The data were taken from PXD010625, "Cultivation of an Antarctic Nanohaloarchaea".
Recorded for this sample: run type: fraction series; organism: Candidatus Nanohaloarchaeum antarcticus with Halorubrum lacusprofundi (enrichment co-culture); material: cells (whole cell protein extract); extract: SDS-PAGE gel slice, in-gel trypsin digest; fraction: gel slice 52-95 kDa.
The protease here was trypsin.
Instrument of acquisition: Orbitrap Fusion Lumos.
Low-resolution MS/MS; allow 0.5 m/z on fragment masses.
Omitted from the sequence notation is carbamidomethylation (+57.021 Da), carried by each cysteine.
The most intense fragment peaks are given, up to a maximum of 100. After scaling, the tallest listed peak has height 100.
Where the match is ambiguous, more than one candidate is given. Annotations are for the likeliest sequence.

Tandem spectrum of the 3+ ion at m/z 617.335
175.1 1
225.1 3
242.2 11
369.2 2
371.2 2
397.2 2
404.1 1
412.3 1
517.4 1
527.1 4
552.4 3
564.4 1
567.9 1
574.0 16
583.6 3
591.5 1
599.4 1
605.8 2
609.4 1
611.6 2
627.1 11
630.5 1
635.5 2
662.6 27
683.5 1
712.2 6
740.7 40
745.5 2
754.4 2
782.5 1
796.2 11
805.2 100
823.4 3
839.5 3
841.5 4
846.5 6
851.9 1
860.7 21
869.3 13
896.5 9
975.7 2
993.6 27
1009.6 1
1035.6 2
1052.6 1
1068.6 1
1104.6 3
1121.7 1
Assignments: 225.1 -> b2-NH3+, 242.2 -> b2+, 371.2 -> b3+, 527.1 -> y9++, 574.0 -> y16-H2O+++ or y16-NH3+++, 583.6 -> y10++, 627.1 -> y11++, 662.6 -> y12++, 712.2 -> y13++, 740.7 -> y14++, 796.2 -> y15-H2O++, 805.2 -> y15++, 869.3 -> y16++, 1035.6 -> y9-NH3+
Leading candidate: IQEGVASLGGFAEIFRR (0.99)
Formula: C83H132N24O24 | Intensity explained: 69% | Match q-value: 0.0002 | Neutral mass: 1848.983 Da | Residues whose order the peaks leave open: G9-R17